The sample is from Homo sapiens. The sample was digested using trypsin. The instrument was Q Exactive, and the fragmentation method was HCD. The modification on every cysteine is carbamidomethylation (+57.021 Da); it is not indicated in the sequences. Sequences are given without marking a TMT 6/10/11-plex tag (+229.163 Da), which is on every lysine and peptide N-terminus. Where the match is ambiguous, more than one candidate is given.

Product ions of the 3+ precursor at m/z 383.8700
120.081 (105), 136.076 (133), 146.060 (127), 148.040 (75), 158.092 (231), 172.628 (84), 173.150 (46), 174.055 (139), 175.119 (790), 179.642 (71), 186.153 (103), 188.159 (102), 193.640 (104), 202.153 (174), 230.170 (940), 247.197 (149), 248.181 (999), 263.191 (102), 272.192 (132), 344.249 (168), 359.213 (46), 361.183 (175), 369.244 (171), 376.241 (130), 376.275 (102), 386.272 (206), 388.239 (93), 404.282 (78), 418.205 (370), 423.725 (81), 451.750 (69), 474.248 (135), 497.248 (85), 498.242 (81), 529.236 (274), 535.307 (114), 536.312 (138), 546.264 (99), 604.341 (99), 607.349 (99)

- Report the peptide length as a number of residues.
  Length: 7 residues.

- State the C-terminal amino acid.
  That is arginine (R).

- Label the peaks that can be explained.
  175.119 (y1); 361.183 (y3); 418.205 (y4); 546.264 (y5); 386.272 (b1); 193.640 (b1^2); 604.341 (b2); 423.725 (b5^2); 158.092 (y1-17); 529.236 (y5-17); 230.170 (cleaved tag)

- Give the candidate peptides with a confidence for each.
  1. RW(diox)QGGER (0.90)

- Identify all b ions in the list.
  b1, b2 and b5.

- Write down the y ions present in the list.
  y1, y3, y4 and y5.